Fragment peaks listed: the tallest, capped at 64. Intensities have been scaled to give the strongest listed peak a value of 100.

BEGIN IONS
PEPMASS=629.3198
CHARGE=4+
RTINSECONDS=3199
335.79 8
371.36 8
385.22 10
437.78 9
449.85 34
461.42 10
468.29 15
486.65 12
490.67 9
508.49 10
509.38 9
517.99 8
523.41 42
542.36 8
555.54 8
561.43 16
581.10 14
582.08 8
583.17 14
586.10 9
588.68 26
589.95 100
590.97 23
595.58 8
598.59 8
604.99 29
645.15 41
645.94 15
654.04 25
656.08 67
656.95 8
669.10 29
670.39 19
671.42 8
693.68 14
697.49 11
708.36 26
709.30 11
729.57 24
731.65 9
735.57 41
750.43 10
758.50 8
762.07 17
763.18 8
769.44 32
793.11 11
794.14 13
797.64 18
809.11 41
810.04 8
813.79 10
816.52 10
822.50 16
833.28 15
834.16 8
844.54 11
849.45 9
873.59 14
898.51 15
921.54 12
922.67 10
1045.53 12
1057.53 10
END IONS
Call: RHFTQVEFYQGSVLNPHDLAR (99%)
Formula: C113H168N34O32; Monoisotopic mass: 2513.2564 Da; Precursor mass error: -2.5 ppm; Cleavages seen: 12 of 20; Residues the ladder does not order: R1-T4, P16-R21
Peak annotations:
y6	708.36
y7	822.50
y8 2+	468.29
y9 2+	517.99
y10 2+	561.43
y11 2+	589.95
y12 2+	654.04
y13 2+	735.57
y14 2+	809.11
y15 2+	873.59
b4	542.36
b5	670.39
b5 2+	335.79
b6	769.44
b6 2+	385.22
b7	898.51
b7 2+	449.85
b8	1045.53
b8 2+	523.41
b9 2+	604.99
b10 2+	669.10
b11 2+	697.49
b5 isotope	671.42
y6 isotope	709.30

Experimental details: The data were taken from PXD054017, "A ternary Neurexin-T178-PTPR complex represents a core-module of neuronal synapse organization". Organisms in this study: Mus musculus and Rattus norvegicus. The protease here was trypsin. Precursor fragmentation: CID. Fragment tolerance: 0.5 m/z.